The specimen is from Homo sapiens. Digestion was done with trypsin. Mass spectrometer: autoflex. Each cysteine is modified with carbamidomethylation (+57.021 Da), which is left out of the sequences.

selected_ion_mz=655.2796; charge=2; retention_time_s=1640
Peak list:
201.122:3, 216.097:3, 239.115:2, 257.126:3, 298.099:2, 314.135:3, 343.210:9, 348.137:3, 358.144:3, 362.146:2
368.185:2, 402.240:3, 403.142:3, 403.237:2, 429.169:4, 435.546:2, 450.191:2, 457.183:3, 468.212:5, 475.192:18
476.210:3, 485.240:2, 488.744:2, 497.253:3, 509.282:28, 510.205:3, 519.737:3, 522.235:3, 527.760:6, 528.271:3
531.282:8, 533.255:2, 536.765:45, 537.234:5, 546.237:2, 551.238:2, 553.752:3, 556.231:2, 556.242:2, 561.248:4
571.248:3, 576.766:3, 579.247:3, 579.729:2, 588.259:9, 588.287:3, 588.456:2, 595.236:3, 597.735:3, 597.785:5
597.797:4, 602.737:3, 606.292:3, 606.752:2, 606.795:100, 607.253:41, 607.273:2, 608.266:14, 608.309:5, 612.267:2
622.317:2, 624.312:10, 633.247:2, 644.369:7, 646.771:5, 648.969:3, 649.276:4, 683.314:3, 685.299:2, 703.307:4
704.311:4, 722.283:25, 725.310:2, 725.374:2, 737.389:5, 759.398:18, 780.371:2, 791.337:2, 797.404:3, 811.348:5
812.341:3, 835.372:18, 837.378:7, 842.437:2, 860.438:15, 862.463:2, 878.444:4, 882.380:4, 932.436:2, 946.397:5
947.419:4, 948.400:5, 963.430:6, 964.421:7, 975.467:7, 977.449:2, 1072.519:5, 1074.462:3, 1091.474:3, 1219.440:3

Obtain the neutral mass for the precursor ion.
Evaluating 2 × (m/z − 1.00728) gives 1308.545 Da.

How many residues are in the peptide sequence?
Number of residues: 11.

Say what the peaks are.
y3+ 343.210
b4-H2O+ 457.183
b4+ 475.192
y9-H3PO4++ 497.253
y5-H3PO4+ 509.282
y4+ 510.205
y9-H2O++ 537.234
y9++ 546.237
b5-NH3+ 571.248
b5+ 588.287
prec-H3PO4++ 606.292
y5+ 607.253
y6-H3PO4+ 624.312
prec-NH3++ 646.771
b6-H2O+ 685.299
b6+ 703.307
y6+ 722.283
y7-H3PO4+ 737.389
y7+ 835.372
y8-NH3+ 946.397
y8+ 963.430
y9-NH3+ 1074.462
y9+ 1091.474

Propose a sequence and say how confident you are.
SMQQLDPS[Phospho]PAR, firm

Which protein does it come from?
Kinetochore-associated protein DSN1 homolog (DSN1, Q9H410), residues 324 to 334.